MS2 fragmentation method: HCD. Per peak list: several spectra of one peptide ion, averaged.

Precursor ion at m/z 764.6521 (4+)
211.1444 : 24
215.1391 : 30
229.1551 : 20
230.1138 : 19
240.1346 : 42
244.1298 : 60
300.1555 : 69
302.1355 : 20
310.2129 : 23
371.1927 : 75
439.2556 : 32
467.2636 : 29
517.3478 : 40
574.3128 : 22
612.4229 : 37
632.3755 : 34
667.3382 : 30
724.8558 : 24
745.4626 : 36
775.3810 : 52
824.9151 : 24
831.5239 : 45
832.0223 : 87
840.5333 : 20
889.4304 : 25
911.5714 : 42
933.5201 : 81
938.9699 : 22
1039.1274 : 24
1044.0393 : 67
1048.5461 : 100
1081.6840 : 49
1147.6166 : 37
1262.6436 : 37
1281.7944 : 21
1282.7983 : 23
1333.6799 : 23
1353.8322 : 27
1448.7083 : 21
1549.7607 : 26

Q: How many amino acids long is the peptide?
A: 28 residues long.

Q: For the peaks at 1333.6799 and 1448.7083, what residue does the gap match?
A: The peaks are 115.0284 apart, matching aspartate (D) with residue mass 115.0269.

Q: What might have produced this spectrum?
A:
* GLEAIEVEKPIVEVTDADVDGMLDTLRK	0.99

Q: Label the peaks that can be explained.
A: 517.3478 = y4; 632.3755 = y5; 745.4626 = y6; 933.5201 = y8; 467.2636 = y8²⁺; 1048.5461 = y9; 1147.6166 = y10; 574.3128 = y10²⁺; 1262.6436 = y11; 1333.6799 = y12; 667.3382 = y12²⁺; 1448.7083 = y13; 724.8558 = y13²⁺; 1549.7607 = y14; 775.3810 = y14²⁺; 824.9151 = y15²⁺; 889.4304 = y16²⁺; 938.9699 = y17²⁺; 1044.0393 = y19²⁺; 300.1555 = b3; 371.1927 = b4; 211.1444 = internal-PI; 215.1391 = internal-TL; 310.2129 = internal-PIV; 439.2556 = internal-PIVE

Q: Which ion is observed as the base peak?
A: m/z 1048.5461 represents y9, namely the last 9 residues (DGMLDTLRK), charge 1+.